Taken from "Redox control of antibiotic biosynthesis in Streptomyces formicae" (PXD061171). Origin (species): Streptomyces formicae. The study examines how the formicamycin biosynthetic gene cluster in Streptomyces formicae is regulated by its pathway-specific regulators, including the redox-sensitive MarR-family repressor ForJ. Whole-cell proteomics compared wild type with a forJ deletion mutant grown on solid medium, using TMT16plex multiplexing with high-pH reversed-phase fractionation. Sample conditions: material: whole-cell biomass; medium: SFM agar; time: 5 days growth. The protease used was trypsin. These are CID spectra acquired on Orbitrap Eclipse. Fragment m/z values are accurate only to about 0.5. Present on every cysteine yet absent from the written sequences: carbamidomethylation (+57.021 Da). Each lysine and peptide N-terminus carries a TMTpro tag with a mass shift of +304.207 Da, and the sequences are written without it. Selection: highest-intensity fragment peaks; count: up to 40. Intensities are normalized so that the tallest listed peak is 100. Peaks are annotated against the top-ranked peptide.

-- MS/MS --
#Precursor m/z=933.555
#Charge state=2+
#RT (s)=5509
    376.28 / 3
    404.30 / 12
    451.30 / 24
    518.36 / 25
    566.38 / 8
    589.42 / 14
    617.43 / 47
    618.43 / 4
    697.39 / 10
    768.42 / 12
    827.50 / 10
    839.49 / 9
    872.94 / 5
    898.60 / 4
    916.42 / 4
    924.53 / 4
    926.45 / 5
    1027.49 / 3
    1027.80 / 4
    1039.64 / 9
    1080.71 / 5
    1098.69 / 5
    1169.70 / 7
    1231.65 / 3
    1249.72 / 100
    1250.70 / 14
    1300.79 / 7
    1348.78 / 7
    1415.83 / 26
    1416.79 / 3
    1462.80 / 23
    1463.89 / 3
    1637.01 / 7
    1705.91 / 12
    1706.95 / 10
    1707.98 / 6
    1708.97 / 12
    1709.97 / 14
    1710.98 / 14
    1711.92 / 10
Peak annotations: y(1) +K 451.30, y(2) +D 566.38, y(4) +AM 768.42, y(5) +A 839.49, y(6) +S 926.45, y(7) +L 1039.64, y(9) +PL 1249.72, y(10) +V 1348.78, y(11) +N 1462.80, b(1) +V 404.30, b(2) +N 518.36, b(3) +V 617.43, b(5) +PL 827.50, b(7) +LS 1027.80, b(8) +A 1098.69, b(9) +A 1169.70, b(10) +M 1300.79, b(11) +D 1415.83, y(9)-H2O 1231.65, b(8)-H2O 1080.71, a(1) 376.28, a(3) 589.42, y(3) or b(4)-NH3 697.39, precursor-H2O^2 924.53, b(3)+i 618.43, y(9)+i 1250.70, b(11)+i 1416.79, y(11)+i 1463.89
Assignment: VNVPLLSAAMDK [99%]
Mods: only the fixed ones
Calculated mass: 1865.0942 Da
Share of listed intensity explained: 80%
Cleavages seen: 10 of 11
Organism: Streptomyces formicae
Neutral mass: 1865.095 Da
Residues the ladder does not order: P4-L5